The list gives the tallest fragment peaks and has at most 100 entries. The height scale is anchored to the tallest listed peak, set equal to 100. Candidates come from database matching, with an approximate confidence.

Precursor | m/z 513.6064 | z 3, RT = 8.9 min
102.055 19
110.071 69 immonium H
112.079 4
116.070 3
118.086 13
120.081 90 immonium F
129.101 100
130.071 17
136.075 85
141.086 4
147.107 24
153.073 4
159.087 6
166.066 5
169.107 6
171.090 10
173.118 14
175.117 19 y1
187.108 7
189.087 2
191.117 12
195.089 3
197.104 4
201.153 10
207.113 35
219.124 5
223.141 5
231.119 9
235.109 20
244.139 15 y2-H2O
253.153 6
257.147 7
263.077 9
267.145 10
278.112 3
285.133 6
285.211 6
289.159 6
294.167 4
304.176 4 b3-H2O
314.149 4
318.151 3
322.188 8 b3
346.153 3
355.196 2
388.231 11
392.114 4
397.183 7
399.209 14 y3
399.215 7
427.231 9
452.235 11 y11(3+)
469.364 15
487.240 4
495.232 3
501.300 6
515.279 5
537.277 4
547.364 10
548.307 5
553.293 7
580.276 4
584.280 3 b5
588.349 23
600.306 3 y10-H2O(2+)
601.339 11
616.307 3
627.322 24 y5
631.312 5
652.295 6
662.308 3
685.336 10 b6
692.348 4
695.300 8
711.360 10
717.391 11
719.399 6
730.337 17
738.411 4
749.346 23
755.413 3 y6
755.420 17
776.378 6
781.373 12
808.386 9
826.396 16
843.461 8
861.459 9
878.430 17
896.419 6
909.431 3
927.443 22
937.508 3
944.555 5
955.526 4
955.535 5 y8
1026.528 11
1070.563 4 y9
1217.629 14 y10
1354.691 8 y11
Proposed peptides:
* ALHFDTVKDIHSR (confidence 0.99)
Molecular formula: C68H107N21O20
Share of listed intensity explained: 26%
Residues the ladder does not order: A1-L2, D9-I10, H11-S12

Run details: Proteins were cut into peptides with trypsin.